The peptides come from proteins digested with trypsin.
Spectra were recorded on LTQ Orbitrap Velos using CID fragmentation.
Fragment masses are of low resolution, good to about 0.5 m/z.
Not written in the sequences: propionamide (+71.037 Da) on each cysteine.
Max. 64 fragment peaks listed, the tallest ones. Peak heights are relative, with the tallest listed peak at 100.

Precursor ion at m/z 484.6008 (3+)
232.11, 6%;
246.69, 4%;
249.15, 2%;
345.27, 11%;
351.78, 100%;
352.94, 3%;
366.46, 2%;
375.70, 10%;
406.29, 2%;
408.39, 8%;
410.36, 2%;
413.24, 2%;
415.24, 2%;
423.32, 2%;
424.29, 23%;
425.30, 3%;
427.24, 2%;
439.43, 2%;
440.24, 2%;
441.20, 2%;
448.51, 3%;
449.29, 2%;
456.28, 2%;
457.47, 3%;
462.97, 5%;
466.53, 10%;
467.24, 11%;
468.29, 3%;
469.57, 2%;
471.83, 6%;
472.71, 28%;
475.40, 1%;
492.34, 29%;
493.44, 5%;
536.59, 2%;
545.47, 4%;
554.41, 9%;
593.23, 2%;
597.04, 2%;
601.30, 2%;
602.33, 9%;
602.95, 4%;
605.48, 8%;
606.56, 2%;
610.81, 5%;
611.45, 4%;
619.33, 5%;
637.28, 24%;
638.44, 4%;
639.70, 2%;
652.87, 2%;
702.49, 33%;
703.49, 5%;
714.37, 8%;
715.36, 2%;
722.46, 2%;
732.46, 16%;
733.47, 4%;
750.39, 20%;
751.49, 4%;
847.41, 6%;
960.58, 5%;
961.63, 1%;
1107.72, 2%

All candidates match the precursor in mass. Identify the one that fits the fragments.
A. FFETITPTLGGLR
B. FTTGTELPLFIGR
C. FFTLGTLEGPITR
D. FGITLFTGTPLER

B. How many b and y ions does each candidate match? 5 for A, 17 for B, 2 for C and 1 for D.

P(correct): 99%
Peak assignments: y6(2+) = 351.78; y6 = 702.49; y4 = 492.34; y8(2+) = 472.71; b6 = 637.28; b8(2+) = 424.29; b7 = 750.39; b7-18 = 732.46; y3 = 345.27; b7(2+) = 375.70; b10(2+) = 554.41; y5 = 605.48; y7(2+) = 408.39; y2 = 232.11; b9-18(2+) = 471.83; b8 = 847.41; b9 = 960.58; y6 M+1 = 703.49; y4 M+1 = 493.44; b6-18 = 619.33; b11(2+) = 610.81; b7 M+1 = 751.49; y4(2+) = 246.69; b7-18 M+1 = 733.47; b6 M+1 = 638.44; b10-18(2+) = 545.47; b10 = 1107.72; y5 M+1 = 606.56; b2 = 249.15; b9 M+1 = 961.63